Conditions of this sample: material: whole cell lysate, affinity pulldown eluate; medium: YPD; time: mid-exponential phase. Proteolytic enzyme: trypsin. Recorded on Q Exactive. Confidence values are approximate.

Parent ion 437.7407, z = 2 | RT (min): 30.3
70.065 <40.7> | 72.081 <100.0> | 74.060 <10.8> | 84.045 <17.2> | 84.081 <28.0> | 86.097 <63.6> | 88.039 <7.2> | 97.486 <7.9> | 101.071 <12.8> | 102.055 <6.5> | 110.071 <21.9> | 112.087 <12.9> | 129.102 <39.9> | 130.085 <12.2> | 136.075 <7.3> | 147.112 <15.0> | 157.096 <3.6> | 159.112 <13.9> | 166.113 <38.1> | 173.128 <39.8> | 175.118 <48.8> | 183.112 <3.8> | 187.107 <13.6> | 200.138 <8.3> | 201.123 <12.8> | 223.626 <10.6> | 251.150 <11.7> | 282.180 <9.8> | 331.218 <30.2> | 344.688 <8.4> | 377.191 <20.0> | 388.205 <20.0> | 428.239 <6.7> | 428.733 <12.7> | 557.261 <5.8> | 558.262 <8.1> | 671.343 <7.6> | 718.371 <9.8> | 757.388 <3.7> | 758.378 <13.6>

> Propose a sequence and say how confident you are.
VSLEDRR
Reliability: strong

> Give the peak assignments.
{"immonium V": 72.081, "immonium E-H2O": 84.045, "immonium L/I": 86.097, "immonium D": 88.039, "immonium E": 102.055, "immonium R-NH3": 112.087, "a(2)": 159.112, "SL-CO internal": 173.128, "y(1)": 175.118, "SL-H2O internal": 183.112, "b(2)": 187.107, "SL internal": 201.123, "b(3)-H2O": 282.180, "y(2)": 331.218, "y(5) 2+": 344.688, "y(6) 2+": 388.205, "y(3)-H2O": 428.239, "parent-H2O 2+": 428.733, "y(4)-NH3": 558.262, "y(5)-NH3": 671.343, "y(6)-H2O": 757.388, "y(6)-NH3": 758.378}

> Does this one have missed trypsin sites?
The number of missed sites is 1: after R6.

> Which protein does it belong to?
DNA-directed RNA polymerase I subunit RPA190 (RPA190, P10964), residues 411 to 417.

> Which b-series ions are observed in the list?
b2.